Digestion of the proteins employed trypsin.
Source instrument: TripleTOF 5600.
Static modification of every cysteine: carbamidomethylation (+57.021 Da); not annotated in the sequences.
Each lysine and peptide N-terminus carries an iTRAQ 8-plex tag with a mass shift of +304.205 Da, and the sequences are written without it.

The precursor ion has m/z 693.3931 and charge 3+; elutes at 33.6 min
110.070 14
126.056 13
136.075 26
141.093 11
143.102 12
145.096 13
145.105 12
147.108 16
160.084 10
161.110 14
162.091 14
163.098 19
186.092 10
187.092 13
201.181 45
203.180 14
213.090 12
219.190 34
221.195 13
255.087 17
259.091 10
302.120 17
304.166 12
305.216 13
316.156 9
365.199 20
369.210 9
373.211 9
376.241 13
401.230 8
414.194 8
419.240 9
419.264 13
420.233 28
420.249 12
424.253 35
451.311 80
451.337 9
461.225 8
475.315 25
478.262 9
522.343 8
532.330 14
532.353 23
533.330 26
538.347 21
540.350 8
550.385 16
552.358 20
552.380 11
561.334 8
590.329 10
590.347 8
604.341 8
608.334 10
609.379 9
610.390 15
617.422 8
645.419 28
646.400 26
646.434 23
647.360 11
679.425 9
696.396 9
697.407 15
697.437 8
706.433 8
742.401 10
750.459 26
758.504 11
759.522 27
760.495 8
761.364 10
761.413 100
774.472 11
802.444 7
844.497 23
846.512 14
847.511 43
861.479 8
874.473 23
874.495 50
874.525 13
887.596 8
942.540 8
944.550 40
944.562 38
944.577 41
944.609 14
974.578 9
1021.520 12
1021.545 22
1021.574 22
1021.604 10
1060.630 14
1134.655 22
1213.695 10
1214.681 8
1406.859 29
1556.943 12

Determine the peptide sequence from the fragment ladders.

The neutral mass is 2077.157 Da for the 3+ precursor at m/z 693.3931.

Beginning at water plus a proton (19.018), read the y ions from the C-terminus:
y1 451.311: +432.293 = K(+304.21)
y2 552.358: +101.047 = T
y4 750.459: +198.101 = a gap that may be P + T (this step gives no order)
y5 847.511: +97.052 = P
y6 944.577: +97.066 = P
Between the last y ion and the whole peptide (MH+): 1133.59 = a gap of unknown composition

b-ion ladder, read starting at the N-terminus, from a single proton (1.007):
b1 420.233: +419.226 = D with the terminal +304.21
b3 590.347: +170.114 = a gap that may be A + V, or G + L/I (this step gives no order)
b4 647.360: +57.013 = G
b5 761.413: +114.053 = N
b6 874.495: +113.082 = L/I
b7 1021.574: +147.079 = F
b8 1134.655: +113.081 = L/I

What the steps support is D[170.114]GNLFLPP[198.101]TK; they leave the rest open. L = Leu or Ile.

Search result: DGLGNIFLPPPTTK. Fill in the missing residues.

The gap of 170.114 is GL, calculated 170.106.
The gap of 198.101 is PT, calculated 198.100.
The peptide's calculated mass is 2077.203 Da.

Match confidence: very strong, 99%
Peak assignments: 761.413 b5, 451.311 y1, 874.495 b6, 847.511 y5, 944.577 y6, 420.233 b1, 750.459 y4, 1021.574 b7, 1134.655 b8, 552.358 y2, 647.360 b4, 1213.695 b9-H2O, 590.347 b3, 1214.681 b9-NH3